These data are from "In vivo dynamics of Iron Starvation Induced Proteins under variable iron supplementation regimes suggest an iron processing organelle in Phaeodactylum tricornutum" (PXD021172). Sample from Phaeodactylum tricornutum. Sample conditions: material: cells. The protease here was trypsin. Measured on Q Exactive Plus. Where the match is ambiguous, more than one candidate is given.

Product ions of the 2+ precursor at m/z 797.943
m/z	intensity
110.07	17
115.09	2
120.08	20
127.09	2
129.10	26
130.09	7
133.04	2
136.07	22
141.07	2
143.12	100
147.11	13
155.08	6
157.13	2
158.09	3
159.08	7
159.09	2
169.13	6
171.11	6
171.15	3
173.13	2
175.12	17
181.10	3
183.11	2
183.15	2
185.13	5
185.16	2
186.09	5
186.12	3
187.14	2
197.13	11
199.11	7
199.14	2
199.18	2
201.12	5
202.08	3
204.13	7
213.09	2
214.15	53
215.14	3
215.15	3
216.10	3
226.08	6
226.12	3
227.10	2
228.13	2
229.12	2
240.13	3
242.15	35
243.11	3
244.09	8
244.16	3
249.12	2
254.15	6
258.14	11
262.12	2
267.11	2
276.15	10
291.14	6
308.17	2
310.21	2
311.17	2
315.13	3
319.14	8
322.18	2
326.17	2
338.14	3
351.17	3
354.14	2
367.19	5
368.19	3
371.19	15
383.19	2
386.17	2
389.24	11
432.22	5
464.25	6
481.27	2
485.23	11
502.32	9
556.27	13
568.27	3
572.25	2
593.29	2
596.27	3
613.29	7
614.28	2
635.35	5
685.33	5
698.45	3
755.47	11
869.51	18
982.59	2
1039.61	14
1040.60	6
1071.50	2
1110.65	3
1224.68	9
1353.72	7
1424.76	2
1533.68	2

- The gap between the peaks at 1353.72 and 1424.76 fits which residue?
  The separation is 71.04, consistent with alanine (A) at residue mass 71.04.

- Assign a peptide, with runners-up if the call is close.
  [Carbamidomethyl]-IAENAGINGPVIIEK
ID confidence: 0.90
Not ruled out: none in contention

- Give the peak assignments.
  143.12 = a1; 214.15 = a2; 242.15 = b2; 129.10 = y1-H2O; 869.51 = y8; 371.19 = b3; 1039.61 = y10; 147.11 = y1; 556.27 = b5; 258.14 = y2-H2O; 197.13 = int. PV; 485.23 = b4; 389.24 = y3; 755.47 = y7; 276.15 = y2; 502.32 = y4; 1224.68 = y12; 244.09 = int. EN; 130.09 = y1-NH3; 613.29 = b6; 1353.72 = y13; 169.13 = int. PV-CO; 254.15 = int. GPV; 226.08 = int. EN-H2O; 155.08 = int. GP; 171.11 = b1; 186.09 = int. NA; 315.13 = int. AEN; 1110.65 = y11; 216.10 = int. EN-CO; 368.19 = int. NGPV; 158.09 = int. NA-CO; 698.45 = y6; 596.27 = b6-NH3; 228.13 = int. IN; 310.21 = int. PVI; 127.09 = int. GP-CO; 982.59 = y9; 1424.76 = y14